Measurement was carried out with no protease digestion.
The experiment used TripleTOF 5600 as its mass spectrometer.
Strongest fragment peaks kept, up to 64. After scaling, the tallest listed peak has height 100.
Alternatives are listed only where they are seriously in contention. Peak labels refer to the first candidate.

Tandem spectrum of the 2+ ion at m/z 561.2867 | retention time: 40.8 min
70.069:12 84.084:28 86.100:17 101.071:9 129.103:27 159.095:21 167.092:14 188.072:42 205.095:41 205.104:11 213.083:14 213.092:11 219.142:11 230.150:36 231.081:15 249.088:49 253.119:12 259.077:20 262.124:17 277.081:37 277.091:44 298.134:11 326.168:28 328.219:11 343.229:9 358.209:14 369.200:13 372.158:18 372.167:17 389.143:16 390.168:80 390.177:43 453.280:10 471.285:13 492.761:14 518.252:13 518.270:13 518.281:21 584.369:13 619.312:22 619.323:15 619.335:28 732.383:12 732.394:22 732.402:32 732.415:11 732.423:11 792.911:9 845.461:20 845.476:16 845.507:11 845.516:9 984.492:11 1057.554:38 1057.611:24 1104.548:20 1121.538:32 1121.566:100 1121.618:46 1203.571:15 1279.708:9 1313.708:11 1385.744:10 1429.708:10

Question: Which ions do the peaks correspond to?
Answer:
205.10 → y1 +W
390.18 → y3 +QG
518.27 → y4 +K
619.32 → y5 +T
732.40 → y6 +L
845.48 → y7 +L
277.08 → b2 +M(+15.99)E
390.17 → b3 +L
732.39 → b6 +LTK
372.17 → y3-H2O
259.08 → b2-H2O
326.17 → b3-CH4SO
372.16 → b3-H2O
249.09 → a2
1121.57 → prec
328.22 → int LLT
358.21 → int TKQ
101.07 → immonium Q

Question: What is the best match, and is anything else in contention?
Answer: M(+15.99)ELLTKQGW
Match confidence: 0.99
Lower-ranked matches: none in contention

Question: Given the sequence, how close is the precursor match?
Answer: The error is +0.1 ppm relative to the theoretical m/z of 561.2866.

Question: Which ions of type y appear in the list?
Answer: y1, y3, y4, y5, y6 and y7.

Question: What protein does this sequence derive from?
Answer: Ubiquitin-conjugating enzyme E2 Q1 (UBE2Q1, Q7Z7E8), residues 352 to 360 (shared; other genes: 1).

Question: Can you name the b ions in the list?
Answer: b2, b3 and b6.